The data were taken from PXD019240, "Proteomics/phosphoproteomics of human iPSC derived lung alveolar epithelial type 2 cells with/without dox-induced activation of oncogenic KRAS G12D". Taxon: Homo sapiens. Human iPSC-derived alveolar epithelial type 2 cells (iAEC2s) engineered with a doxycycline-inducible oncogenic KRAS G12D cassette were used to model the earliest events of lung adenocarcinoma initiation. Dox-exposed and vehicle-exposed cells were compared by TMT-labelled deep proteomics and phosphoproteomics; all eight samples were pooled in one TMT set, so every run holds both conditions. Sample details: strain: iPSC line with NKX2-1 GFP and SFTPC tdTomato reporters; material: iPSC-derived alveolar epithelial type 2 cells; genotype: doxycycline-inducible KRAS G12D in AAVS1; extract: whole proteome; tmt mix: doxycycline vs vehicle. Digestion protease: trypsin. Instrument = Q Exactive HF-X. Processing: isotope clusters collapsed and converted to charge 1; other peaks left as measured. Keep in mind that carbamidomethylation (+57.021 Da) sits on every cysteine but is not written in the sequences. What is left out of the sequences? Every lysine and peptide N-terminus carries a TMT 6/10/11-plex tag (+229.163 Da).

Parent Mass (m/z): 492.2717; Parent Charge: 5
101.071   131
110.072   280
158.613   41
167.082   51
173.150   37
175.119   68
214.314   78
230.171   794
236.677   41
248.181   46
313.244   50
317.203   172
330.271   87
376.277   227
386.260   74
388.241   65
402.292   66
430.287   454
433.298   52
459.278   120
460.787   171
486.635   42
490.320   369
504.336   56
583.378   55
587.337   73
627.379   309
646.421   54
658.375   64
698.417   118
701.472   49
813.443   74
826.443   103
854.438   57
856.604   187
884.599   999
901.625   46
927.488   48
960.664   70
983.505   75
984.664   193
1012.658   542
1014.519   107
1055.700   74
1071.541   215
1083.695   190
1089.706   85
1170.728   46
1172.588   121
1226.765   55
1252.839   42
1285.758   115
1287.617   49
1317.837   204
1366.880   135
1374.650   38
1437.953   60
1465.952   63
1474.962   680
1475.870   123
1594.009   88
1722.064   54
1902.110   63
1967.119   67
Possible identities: {"SLPKQASDTGSNDAHNK": "secure"}
Modifications: only the fixed ones; Elemental formula: C95[13C]12H176N27[15N]3O35; Intensity explained: 64%; Bonds covered: 15 of 16; Taxon: Homo sapiens; Order not shown by the fragments: P3-K4
Ion assignments:
- 884.599: b4
- 230.171: tag ion
- 1012.658: b5
- 430.287: b2
- 490.320: y2
- 627.379: y3
- 110.072: imm H
- 376.277: y1
- 1071.541: y8
- 984.664: a5
- 1083.695: b6
- 856.604: a4
- 317.203: b1
- 101.071: imm Q
- 1172.588: y9
- 698.417: y4
- 1285.758: b8
- 1014.519: y7
- 813.443: y5
- 1055.700: a6
- 402.292: a2
- 583.378: internal PKQ
- 1287.617: y10
- 927.488: y6
- 1170.728: b7
- 1374.650: y11